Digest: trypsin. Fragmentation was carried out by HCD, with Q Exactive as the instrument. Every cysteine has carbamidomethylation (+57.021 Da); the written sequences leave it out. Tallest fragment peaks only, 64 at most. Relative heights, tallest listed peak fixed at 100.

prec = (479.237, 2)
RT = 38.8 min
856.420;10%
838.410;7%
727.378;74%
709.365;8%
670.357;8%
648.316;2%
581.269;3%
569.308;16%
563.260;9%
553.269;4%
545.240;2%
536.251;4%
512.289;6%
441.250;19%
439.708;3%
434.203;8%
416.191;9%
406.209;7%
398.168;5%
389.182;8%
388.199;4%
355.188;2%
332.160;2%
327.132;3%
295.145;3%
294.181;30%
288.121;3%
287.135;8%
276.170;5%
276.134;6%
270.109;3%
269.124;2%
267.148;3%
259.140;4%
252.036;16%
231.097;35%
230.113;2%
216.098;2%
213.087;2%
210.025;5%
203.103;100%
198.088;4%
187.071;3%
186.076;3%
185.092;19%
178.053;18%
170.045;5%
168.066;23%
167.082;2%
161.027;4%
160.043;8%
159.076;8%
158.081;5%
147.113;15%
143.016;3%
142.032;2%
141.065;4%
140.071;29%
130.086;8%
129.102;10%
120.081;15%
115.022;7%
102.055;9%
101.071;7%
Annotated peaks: 102.055 [immonium E]; 120.081 [immonium F]; 129.102 [y1-H2O]; 130.086 [y1-NH3]; 141.065 [int(GT-H2O)]; 147.113 [y1]; 159.076 [int(GT)]; 187.071 [int(EG)]; 198.088 [int(GTG-H2O)]; 203.103 [a2]; 213.087 [b2-H2O]; 216.098 [int(GTG)]; 230.113 [int(TGA)]; 231.097 [b2]; 267.148 [int(FF-CO)]; 270.109 [b3-H2O]; 276.134 [int(GAF)]; 276.170 [y2-H2O]; 287.135 [int(GTGA)]; 288.121 [b3]; 294.181 [y2]; 295.145 [int(FF)]; 355.188 [y7-H2O 2+]; 441.250 [y3]; 512.289 [y4]; 569.308 [y5]; 670.357 [y6]; 709.365 [y7-H2O]; 727.378 [y7]; 838.410 [y8-H2O]; 856.420 [y8]
Sequence: TEGTGAFFK
Confidence: confident
Modifications: none
Elemental formula: C44H64N10O14
Calculated mass: 956.4603 Da
Share of listed intensity explained: 65%
Cleavages seen: 8 of 8
Precursor neutral mass: 956.459 Da